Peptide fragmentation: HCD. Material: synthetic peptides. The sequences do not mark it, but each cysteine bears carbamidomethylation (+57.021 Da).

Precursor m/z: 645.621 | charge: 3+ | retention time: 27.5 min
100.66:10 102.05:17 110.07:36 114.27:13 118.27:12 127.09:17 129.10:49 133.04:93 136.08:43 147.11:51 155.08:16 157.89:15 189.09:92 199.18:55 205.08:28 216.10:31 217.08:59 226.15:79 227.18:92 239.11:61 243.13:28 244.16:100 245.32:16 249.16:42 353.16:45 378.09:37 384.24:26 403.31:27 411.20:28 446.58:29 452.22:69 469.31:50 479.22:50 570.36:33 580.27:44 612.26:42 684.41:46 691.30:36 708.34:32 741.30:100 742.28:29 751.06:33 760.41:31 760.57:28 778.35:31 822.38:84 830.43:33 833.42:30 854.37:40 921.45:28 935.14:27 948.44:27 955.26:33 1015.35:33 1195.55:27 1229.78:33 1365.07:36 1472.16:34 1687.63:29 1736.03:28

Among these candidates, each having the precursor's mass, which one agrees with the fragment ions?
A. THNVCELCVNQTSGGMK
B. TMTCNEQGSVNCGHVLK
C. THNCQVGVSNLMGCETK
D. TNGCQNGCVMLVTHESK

Option A.

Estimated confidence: 0.99
Peaks accounted for:
y1+ 147.11
y5+ 479.22
y6+ 580.27
y7+ 708.34
y8+ 822.38
y9+ 921.45
b2+ 239.11
b3+ 353.16
b4+ 452.22
b5+ 612.26
b6+ 741.30
b7+ 854.37
y1-H2O+ 129.10
y7-NH3+ 691.30
E immonium 102.05
H immonium 110.07
C(cam) immonium 133.04